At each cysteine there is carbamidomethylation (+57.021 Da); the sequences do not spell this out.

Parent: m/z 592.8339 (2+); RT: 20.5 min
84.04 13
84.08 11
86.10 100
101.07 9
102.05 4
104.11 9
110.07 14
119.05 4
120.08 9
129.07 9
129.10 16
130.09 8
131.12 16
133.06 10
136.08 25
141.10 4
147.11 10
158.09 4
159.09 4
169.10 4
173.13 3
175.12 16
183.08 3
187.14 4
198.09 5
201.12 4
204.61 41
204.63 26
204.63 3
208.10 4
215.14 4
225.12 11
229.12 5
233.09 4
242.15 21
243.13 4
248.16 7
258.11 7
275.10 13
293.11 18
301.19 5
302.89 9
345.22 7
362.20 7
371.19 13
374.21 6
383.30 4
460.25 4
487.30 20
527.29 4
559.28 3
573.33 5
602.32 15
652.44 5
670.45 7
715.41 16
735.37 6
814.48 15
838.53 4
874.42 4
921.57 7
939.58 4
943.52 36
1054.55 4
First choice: IQEVIDLAQR
Confidence: 99%
Modifications: none
Elemental formula: C51H89N15O17
Precursor mass error: -2.4 ppm
Cleavages seen: 7 of 9
From protein: Coiled-coil domain-containing protein 141 (Ccdc141, E9Q8Q6)
Organism: Mus musculus
Observed mass: 1183.653 Da
Order not shown by the fragments: I1-Q2, A8-Q9
Fragment ions:
84.04 13 Imm-E-H2O
84.08 11 n/a
86.10 100 Imm-L/I
101.07 9 Imm-Q
102.05 4 Imm-E
104.11 9 n/a
110.07 14 n/a
119.05 4 n/a
120.08 9 n/a
129.07 9 n/a
129.10 16 n/a
130.09 8 n/a
131.12 16 n/a
133.06 10 n/a
136.08 25 n/a
141.10 4 n/a
147.11 10 n/a
158.09 4 y1-NH3
159.09 4 n/a
169.10 4 n/a
173.13 3 n/a
175.12 16 y1
183.08 3 n/a
187.14 4 n/a
198.09 5 n/a
201.12 4 internal EV-CO
204.61 41 n/a
204.63 26 n/a
204.63 3 n/a
208.10 4 n/a
215.14 4 n/a
225.12 11 b2-NH3
229.12 5 internal EV
233.09 4 n/a
242.15 21 b2
243.13 4 n/a
248.16 7 n/a
258.11 7 internal QE
275.10 13 n/a
293.11 18 n/a
301.19 5 n/a
302.89 9 n/a
345.22 7 n/a
362.20 7 n/a
371.19 13 b3
374.21 6 y3
383.30 4 n/a
460.25 4 n/a
487.30 20 y4
527.29 4 y9-H2O++
559.28 3 n/a
573.33 5 n/a
602.32 15 y5
652.44 5 n/a
670.45 7 n/a
715.41 16 y6
735.37 6 n/a
814.48 15 y7
838.53 4 n/a
874.42 4 n/a
921.57 7 n/a
939.58 4 n/a
943.52 36 y8
1054.55 4 y9-NH3

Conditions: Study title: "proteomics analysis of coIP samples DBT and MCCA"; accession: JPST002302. The sample comes from Mus musculus. Conditions of this sample: treatment: anti-MCCA antibody pull-down. Digested with trypsin. Fragmentation: HCD; instrument: Q Exactive.